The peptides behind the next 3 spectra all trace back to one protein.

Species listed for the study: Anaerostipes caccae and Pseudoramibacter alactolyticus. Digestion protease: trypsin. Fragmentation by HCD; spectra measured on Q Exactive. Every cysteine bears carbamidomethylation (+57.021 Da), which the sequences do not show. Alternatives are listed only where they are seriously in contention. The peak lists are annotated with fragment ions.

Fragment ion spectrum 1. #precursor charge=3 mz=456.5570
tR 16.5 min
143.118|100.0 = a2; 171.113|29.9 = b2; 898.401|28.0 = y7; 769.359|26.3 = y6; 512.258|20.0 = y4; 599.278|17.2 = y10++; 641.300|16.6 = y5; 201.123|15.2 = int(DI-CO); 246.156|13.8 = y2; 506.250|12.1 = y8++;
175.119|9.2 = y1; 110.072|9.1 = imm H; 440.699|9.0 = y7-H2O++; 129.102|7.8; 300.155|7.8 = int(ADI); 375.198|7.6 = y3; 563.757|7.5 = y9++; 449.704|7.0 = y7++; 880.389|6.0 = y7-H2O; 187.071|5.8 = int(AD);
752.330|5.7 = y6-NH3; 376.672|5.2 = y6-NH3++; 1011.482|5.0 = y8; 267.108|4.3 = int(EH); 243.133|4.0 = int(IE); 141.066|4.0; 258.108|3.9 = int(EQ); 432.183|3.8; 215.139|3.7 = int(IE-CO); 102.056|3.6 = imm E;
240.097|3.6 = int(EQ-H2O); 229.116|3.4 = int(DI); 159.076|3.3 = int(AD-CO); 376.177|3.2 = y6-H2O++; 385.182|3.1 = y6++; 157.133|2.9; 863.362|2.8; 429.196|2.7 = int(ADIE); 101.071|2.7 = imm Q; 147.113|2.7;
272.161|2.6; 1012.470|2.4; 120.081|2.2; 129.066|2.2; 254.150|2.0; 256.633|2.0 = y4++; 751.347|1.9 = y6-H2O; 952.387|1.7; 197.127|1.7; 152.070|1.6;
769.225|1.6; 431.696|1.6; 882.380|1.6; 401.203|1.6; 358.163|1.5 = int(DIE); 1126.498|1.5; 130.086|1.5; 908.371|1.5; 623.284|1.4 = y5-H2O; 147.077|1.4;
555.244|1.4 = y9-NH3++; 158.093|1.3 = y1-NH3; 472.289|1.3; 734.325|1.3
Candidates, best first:
  AVADIEQEHEAR, very high

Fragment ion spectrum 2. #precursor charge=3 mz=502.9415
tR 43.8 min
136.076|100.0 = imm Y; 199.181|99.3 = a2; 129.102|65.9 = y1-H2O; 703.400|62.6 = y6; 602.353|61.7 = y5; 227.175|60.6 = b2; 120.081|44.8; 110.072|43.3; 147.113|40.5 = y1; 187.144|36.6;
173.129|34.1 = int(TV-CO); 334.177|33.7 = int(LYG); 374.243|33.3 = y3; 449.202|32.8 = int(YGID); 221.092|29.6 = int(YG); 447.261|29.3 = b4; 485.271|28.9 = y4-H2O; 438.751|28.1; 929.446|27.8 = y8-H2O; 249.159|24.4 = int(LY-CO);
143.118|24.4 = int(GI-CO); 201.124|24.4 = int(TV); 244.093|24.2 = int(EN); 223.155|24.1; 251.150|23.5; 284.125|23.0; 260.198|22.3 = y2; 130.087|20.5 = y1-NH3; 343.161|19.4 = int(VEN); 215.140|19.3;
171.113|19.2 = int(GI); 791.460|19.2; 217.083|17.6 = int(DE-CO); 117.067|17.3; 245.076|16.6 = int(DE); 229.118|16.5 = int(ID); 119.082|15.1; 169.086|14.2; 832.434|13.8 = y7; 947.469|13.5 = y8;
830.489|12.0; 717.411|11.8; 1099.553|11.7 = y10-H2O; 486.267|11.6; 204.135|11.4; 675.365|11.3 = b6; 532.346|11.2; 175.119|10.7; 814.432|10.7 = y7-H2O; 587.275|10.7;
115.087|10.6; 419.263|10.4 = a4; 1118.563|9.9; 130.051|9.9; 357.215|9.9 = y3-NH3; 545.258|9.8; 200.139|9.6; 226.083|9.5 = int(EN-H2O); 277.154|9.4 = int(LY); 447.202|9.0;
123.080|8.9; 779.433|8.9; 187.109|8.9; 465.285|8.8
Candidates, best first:
  ILYGIDETVENLK, very high

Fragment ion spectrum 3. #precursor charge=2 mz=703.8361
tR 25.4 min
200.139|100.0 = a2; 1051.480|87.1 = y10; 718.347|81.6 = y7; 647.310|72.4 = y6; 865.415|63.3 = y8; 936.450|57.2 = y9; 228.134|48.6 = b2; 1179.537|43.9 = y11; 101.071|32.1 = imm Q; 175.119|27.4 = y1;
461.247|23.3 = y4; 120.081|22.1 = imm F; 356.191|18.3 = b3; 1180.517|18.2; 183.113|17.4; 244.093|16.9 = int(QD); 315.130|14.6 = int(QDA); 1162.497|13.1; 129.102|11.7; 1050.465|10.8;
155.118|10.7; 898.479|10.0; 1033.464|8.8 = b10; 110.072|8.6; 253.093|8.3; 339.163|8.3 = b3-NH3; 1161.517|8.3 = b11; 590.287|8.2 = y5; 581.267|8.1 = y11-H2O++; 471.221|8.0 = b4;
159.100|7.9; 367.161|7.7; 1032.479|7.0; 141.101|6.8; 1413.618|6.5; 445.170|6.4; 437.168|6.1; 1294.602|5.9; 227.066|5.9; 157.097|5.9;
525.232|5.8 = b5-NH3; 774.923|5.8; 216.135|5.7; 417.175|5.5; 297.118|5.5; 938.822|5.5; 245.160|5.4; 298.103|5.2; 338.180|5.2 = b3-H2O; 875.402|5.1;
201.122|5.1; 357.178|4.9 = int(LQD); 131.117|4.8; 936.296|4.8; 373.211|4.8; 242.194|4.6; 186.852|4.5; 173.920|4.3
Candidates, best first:
  NLQDAFAGESQAR, very high

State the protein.
Rubrerythrin (HMP0721_1894, E6MIQ9, Pseudoramibacter alactolyticus).

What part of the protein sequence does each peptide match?
NLQDAFAGESQAR (20-32), ILYGIDETVENLK (71-83), AVADIEQEHEAR (118-129).

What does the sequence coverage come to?
Residue count: 38 covered of 186 total (20%).